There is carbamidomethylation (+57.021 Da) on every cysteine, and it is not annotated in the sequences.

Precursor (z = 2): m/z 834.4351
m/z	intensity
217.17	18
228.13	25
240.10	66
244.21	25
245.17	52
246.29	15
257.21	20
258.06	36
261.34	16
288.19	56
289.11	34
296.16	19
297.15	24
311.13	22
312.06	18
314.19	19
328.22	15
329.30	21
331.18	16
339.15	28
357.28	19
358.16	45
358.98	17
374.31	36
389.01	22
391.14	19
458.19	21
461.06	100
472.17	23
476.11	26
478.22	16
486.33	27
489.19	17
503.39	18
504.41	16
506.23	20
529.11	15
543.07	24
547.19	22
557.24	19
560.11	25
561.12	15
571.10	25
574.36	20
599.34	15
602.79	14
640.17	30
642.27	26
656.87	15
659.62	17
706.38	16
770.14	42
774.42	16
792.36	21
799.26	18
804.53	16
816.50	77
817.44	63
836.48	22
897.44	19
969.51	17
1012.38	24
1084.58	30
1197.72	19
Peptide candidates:
1) DELANIDHSIADVKK, probability 0.99
Elemental formula: C71H118N20O26
Precursor mass error: +1.8 ppm
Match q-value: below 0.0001
Measured neutral mass: 1666.856 Da
Residues the ladder does not order: D1-E2, A4-N5, H8-I10, V13-K15
Explained peaks: a2 217.17 | b2 245.17 | y2-18 257.21 | b3 358.16 | y3 374.31 | y4-17 472.17 | y4 489.19 | b5 543.07 | y5 560.11 | y8 897.44 | y9 1012.38

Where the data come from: Taxon: Bacillus subtilis subsp. subtilis NCIB 3610 = ATCC 6051 = DSM 10. Sample details: strain: NCIB 3610; material: pellicle biofilm cells; time: 32 h. The digesting enzyme was trypsin. Fragmentation: HCD. The fragment scans are low resolution (about ±0.5 m/z).